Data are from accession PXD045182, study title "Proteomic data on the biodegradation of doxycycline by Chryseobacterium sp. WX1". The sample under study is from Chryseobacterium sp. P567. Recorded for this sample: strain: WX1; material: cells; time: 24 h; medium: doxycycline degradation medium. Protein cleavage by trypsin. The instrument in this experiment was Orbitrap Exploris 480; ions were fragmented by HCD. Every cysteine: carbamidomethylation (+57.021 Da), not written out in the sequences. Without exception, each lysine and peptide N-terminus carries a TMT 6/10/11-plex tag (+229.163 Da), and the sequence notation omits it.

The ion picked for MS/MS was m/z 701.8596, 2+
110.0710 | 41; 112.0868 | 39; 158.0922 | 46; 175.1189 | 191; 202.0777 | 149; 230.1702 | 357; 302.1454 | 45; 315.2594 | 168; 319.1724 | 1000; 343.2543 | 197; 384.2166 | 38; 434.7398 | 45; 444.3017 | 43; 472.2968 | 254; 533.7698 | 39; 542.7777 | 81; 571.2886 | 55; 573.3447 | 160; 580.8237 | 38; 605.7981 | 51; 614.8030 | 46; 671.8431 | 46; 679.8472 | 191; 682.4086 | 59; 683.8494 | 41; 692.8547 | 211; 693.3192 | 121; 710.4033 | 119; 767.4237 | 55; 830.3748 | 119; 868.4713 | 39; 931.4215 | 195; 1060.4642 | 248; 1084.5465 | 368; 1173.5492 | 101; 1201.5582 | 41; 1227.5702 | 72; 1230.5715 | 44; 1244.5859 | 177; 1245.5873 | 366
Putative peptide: IETHGTTDGSR
ID confidence: 0.99
Formula: C54[13C]4H96N17[15N]O22 | Mass error: -0.3 ppm | Explained intensity: 78% | Bond coverage: 9 of 10 | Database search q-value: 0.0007
Labelled peaks: [(319.1724, "y3"), (1084.5465, "b8"), (230.1702, "tag ion"), (472.2968, "b2"), (1060.4642, "y10"), (692.8547, "precursor-18^2+"), (343.2543, "b1"), (931.4215, "y9"), (175.1189, "y1"), (315.2594, "a1"), (573.3447, "b3"), (693.3192, "y7"), (830.3748, "y8"), (710.4033, "b4"), (542.7777, "b8^2+"), (682.4086, "a4"), (767.4237, "b5"), (571.2886, "b9^2+"), (605.7981, "b10-18^2+"), (614.8030, "b10^2+"), (158.0922, "y1-17"), (302.1454, "y3-17"), (434.7398, "b6^2+"), (444.3017, "a2"), (110.0710, "imm H"), (112.0868, "imm R-17"), (533.7698, "b8-18^2+"), (868.4713, "b6"), (384.2166, "b5^2+")]